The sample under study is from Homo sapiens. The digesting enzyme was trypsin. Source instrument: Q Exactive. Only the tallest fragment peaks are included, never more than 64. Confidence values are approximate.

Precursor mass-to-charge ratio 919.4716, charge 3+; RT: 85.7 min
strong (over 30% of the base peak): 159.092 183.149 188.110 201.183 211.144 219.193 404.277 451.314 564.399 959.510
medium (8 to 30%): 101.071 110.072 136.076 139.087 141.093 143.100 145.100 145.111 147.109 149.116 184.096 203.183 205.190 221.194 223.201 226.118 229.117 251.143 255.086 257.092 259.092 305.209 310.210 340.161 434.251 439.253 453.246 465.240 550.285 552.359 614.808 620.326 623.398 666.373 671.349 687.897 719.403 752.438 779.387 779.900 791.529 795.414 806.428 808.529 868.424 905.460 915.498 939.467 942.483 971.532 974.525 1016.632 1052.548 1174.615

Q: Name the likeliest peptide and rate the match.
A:
1) [+304.2054]-EWVSPAFC[+57.0215]QWFVYQ[+0.9840]ATK[+304.2054] (almost certain)

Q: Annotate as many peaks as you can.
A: 101.07 is immonium Q | 136.08 is immonium Y | 159.09 is immonium W | 305.21 is whole tag | 434.25 is b1 | 451.31 is y1 | 552.36 is y2 | 620.33 is b2 | 623.40 is y3 | 719.40 is b3 | 752.44 is y4 | 806.43 is b4 | 915.50 is y5 | 974.53 is b6

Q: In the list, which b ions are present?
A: b1, b2, b3, b4 and b6.